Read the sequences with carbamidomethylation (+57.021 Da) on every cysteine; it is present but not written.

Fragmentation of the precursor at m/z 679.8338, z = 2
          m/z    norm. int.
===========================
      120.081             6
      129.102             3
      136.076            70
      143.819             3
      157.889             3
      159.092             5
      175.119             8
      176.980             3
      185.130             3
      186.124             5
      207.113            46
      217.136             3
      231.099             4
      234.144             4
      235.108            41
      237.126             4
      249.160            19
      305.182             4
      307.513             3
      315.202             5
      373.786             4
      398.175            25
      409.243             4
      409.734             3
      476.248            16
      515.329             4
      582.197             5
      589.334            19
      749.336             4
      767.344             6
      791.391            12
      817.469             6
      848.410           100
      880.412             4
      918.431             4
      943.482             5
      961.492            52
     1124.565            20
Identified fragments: 234.144 is y2 +SK | 305.182 is y3 +A | 476.248 is y5 +GN | 589.334 is y6 +I | 791.391 is y8 +SD | 848.410 is y9 +G | 961.492 is y10 +L | 1124.565 is y11 +Y | 235.108 is b2 +SF | 398.175 is b3 +Y | 129.102 is y1-H2O | 943.482 is y10-H2O | 207.113 is a2 | 120.081 is immonium F | 136.076 is immonium Y
Possible peptides:
- SFYLGSDIGNASK [very strong]
Molecular formula: C60H91N15O21 | Precursor mass error: +1.2 ppm | Backbone bonds with an ion: 8 of 12 | Neutral mass: 1357.653 Da | Order not shown by the fragments: S1-F2, S6-D7, G9-N10, S12-K13

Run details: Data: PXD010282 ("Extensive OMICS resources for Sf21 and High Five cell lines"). The study covers Spodoptera frugiperda and Trichoplusia ni. Sample conditions: strain: High Five; material: cells; extract: tryptic peptides, high pH reversed-phase prefractionated; method: MaxQuant Andromeda peak list, HCD FTMS. Proteolysis was carried out with trypsin. Charge deconvolution was applied to those fragments whose charge was readable.